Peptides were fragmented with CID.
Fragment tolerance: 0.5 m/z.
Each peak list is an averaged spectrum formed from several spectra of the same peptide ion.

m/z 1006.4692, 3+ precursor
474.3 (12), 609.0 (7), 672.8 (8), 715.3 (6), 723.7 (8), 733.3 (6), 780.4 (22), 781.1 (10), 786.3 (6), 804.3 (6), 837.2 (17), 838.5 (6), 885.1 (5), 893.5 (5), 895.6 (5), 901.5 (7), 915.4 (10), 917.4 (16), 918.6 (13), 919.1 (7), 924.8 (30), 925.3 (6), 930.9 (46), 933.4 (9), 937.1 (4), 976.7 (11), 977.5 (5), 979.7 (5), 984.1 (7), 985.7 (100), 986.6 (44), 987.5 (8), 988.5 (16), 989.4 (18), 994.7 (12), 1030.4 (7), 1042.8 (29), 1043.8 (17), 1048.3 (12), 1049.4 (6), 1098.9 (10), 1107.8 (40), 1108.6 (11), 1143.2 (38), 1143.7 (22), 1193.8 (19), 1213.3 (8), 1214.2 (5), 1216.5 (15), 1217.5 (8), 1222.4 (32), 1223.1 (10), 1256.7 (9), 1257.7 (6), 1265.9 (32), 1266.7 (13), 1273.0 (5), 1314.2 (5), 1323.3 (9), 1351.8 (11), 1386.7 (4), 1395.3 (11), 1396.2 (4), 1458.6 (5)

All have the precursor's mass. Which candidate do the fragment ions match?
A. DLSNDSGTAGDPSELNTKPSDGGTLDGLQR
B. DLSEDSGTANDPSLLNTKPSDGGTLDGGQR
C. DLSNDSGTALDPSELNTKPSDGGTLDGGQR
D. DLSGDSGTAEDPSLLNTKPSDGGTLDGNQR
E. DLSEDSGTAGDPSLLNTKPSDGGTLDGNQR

The answer is D, DLSGDSGTAEDPSLLNTKPSDGGTLDGNQR.

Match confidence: confident
Labelled peaks:
y_4 474.3
y_12 2+ 609.0
y_13 2+ 672.8
b_8-H2O 715.3
b_8 733.3
y_15 2+ 780.4
b_9 804.3
y_16 2+ or b_17 2+ 837.2
y_17 2+ 893.5
b_10-H2O 915.4
y_9 917.4
y_28 3+ 930.9
b_10 933.4
y_18 2+ 937.1
y_19-H2O 2+ 976.7
y_19 2+ 985.7
b_11-H2O 1030.4
y_20 2+ or b_21-NH3 2+ 1042.8
b_11 1048.3
b_11 isotope 1049.4
y_21 2+ or b_23 2+ 1107.8
y_22 2+ 1143.2
y_23 2+ 1193.8
y_12 1216.5
y_12 isotope 1217.5
y_24 2+ 1222.4
y_25-H2O 2+ 1256.7
y_25 2+ 1265.9
y_26-H2O 2+ 1314.2
y_26 2+ 1323.3
y_27 2+ 1351.8
y_28 2+ 1395.3
b_15 1458.6